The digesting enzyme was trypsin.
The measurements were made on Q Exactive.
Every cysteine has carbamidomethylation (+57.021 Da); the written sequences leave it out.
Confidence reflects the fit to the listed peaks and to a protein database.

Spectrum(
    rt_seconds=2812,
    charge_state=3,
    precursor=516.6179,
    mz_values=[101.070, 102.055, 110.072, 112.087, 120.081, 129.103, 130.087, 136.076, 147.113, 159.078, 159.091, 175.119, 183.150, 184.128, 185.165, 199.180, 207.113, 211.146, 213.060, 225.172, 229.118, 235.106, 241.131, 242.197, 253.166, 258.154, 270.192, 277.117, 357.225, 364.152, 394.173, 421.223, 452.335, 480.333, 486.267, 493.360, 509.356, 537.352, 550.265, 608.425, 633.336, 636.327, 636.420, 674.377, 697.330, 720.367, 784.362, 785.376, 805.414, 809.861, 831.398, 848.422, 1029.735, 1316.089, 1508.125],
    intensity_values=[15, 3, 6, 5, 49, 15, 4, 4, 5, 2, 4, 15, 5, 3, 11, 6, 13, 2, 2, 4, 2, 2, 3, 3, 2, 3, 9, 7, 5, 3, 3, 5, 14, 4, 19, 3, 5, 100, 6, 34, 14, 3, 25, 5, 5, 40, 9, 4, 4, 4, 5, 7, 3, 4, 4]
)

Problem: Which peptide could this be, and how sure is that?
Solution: RLPIGVQSFEVM[Oxidation]R
Confidence in the match: firm, 99%
Alternatives: none found

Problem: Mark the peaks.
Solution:
101.070 Imm-Q
102.055 Imm-E
112.087 Imm-R-NH3
120.081 Imm-F
175.119 y1
183.150 internal-LP-CO
184.128 b3^2
207.113 internal-SF-CO
211.146 internal-LP
229.118 internal-EV
235.106 internal-SF
242.197 a2
253.166 b2-NH3
258.154 y2-CH4SO
270.192 b2
277.117 internal-FE
357.225 y3-CH4SO
364.152 internal-SFE
421.223 y3
452.335 a4
480.333 b4
486.267 y4-CH4SO
509.356 a5
537.352 b5
550.265 y4
608.425 a6
633.336 y5-CH4SO
636.420 b6
697.330 y5
720.367 y6-CH4SO
784.362 y6
848.422 y7-CH4SO

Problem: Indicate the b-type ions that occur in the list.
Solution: b2, b3, b4, b5 and b6.